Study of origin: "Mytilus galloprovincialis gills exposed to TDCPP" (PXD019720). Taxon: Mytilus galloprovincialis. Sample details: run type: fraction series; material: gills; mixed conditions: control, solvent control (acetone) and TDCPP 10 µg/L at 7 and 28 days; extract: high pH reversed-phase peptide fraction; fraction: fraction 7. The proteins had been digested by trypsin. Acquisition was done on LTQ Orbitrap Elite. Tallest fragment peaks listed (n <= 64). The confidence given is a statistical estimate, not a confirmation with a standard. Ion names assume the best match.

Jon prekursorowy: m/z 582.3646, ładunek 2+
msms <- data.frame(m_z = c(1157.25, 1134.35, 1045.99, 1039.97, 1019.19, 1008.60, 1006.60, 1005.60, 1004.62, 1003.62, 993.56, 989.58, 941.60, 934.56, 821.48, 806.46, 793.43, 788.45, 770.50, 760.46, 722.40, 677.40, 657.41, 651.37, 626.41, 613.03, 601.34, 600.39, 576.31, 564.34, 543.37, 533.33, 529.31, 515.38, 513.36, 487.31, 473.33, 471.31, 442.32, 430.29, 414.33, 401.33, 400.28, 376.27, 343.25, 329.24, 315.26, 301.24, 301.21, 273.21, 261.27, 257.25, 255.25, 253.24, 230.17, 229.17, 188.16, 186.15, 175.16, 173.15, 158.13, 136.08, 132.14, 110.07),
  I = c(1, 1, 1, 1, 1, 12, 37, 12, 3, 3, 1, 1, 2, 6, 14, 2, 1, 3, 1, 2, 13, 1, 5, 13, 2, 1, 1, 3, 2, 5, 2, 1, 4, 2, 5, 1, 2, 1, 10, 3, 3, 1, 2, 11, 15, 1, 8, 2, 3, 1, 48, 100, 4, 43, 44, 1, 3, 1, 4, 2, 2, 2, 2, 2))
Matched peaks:
y1	376.27
y3	564.34
y4	651.37
y5	722.40
y6	821.48
b1	343.25
b2	442.32
b3	513.36
b4	600.39
b5	657.41
b6	788.45
a1	315.26
a2	414.33
a6	760.46
cleaved tag	230.17
Match: [TMT6plex]-LVASGMK[TMT6plex]
Match confidence: 0.99
Close rivals: none found
Modifications: a TMT 6/10/11-plex tag on the N-terminus and a TMT 6/10/11-plex tag on K7 | Elemental formula: C46[13C]8H96N10[15N]2O13S | Theoretical neutral mass: 1162.7150 Da | Share of listed intensity explained: 31% | Bond coverage: 6 of 6 | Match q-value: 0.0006 | Source protein: Uncharacterized protein (MGAL_10B077567, A0A8B6HIV7) | Organism: Mytilus galloprovincialis | Neutral mass: 1162.715 Da